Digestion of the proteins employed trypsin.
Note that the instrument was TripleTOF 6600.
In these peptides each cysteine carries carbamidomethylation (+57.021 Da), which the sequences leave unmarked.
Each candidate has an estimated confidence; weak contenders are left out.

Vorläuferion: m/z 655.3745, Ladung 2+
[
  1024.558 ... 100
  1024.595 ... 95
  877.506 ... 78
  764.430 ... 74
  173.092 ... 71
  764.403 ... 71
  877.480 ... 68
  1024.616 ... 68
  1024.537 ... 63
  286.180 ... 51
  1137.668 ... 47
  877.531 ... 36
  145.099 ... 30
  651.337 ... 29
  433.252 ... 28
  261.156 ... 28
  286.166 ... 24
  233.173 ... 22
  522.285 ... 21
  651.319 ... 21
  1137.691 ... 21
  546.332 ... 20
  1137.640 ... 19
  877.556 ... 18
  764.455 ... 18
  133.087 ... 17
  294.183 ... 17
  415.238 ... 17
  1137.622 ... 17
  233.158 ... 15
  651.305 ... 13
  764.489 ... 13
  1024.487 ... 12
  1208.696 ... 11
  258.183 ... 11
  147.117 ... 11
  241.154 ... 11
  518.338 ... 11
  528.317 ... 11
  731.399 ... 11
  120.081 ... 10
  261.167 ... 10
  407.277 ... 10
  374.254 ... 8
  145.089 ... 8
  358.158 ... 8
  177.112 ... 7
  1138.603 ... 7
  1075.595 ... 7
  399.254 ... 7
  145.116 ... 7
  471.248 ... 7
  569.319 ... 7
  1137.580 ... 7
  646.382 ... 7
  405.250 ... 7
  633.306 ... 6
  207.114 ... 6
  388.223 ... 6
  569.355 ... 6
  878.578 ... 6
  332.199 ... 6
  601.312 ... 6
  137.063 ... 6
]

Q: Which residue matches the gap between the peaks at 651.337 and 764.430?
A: Here the gap is 113.093, a match for leucine or isoleucine (L/I) with its residue mass of 113.084.

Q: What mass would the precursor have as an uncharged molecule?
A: M = (m/z − 1.00728) × 2 = 1308.734 Da.

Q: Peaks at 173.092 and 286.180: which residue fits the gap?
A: It works out to 113.088, which fits leucine or isoleucine (L/I) (residue mass 113.084).

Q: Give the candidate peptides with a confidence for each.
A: TAIFLLEDLFK [99%]

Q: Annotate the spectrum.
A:
ion	m/z
y2 +FK	294.183
y4 +DL	522.285
y5 +E	651.337
y6 +L	764.430
y7 +L	877.506
y8 +F	1024.558
y9 +I	1137.668
y10 +A	1208.696
b2 +TA	173.092
b3 +I	286.180
b4 +F	433.252
b5 +L	546.332
b4-18	415.238
b5-18	528.317
a2	145.099
a3	258.183
a4	405.250
a5	518.338
internal-AIF	332.199
internal-LLED	471.248
F immonium	120.081

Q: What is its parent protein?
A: Uncharacterized protein (T265_01911, A0A074ZY14), residues 52 to 62; it is shared, with other genes numbering 1.

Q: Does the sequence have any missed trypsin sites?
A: None present.

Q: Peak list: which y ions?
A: y2, y4, y5, y6, y7, y8, y9 and y10.